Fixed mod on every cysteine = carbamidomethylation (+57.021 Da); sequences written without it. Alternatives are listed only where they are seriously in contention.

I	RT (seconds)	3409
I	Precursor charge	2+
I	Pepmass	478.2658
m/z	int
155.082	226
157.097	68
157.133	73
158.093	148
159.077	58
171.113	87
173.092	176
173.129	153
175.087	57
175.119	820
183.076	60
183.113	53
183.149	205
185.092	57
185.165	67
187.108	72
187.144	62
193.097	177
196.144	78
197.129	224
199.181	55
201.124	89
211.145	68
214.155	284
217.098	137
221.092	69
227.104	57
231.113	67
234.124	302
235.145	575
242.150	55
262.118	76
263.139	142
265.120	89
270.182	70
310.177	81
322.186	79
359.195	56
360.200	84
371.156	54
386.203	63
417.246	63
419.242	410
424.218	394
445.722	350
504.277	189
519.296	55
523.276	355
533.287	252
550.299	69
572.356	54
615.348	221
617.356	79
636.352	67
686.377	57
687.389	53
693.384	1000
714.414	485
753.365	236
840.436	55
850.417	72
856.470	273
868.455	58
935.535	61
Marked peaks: y7 at 693.384, a2 at 235.145, y4 at 424.218, y8 at 856.470, b2 at 263.139, y2 at 310.177, internal GIV at 270.182
Peptide: VYGIVGGYK, good
Mods: none
Share of listed intensity explained: 24%
Bond coverage: 4 of 8
Protein: 6-phosphofructokinase (PFK1, B8BQP1)
Position in protein: 52-60
Neutral mass: 954.517 Da
Order taken from the database: G3-V5, Y8-K9

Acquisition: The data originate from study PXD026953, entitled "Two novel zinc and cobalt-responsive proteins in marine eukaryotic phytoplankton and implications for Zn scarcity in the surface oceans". Proteolytic enzyme: trypsin. The measurements were made on Q Exactive.